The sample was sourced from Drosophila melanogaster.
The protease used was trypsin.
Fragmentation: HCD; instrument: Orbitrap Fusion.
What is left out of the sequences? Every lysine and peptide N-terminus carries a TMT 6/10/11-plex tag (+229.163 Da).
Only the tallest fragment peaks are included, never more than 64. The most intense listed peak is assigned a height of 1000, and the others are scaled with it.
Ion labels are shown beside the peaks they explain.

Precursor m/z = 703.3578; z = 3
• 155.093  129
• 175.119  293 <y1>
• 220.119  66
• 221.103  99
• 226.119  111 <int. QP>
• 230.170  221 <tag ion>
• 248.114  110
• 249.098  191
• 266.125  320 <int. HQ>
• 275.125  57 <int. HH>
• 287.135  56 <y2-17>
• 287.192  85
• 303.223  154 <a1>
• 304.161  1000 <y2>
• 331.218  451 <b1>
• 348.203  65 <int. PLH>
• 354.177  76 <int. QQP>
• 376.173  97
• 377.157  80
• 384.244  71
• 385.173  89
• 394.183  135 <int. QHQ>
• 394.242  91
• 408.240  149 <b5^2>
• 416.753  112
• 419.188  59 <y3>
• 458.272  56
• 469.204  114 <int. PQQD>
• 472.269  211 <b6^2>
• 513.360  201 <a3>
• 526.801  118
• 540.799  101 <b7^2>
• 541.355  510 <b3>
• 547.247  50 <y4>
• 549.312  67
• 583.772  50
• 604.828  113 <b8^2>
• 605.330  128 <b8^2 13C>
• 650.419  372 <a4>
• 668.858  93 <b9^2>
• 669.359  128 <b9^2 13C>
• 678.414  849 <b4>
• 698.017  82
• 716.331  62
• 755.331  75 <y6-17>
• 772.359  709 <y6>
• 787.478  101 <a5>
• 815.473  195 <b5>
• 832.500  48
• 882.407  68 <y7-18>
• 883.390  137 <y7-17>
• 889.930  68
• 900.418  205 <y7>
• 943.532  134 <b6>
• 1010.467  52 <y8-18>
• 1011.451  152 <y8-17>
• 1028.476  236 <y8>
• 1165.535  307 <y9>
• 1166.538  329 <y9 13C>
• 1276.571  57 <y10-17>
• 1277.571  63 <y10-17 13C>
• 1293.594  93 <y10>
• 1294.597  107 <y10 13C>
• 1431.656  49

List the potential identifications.
TPLHHQHQQPQQDER (confidence 0.99)

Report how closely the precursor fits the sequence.
The theoretical value, m/z 703.3576, yields a relative error of +0.3 ppm.

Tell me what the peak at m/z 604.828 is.
The peak at m/z 604.828 is b8^2: the first 8 residues (TPLHHQHQ), charge 2+.